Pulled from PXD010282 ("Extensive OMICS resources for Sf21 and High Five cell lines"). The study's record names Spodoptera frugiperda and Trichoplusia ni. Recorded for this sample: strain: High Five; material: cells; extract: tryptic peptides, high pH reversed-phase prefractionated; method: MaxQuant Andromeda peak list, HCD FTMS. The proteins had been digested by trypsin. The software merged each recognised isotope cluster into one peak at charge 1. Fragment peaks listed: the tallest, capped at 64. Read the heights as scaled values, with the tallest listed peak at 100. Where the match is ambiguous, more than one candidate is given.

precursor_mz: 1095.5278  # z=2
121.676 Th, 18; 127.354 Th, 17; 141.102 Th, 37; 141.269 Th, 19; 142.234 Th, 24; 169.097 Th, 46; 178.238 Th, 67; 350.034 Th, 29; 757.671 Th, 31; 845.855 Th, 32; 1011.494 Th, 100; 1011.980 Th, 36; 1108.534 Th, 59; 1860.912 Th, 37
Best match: APPPLESM[Oxidation]TAAPFC[Carbamidomethyl]VTDELK
How sure: weak
Observed mass: 2189.041 Da
Peak annotations: [(1108.53, "y9"), (169.10, "b2"), (1011.49, "b10"), (1860.91, "y17-CH4SO"), (141.10, "a2")]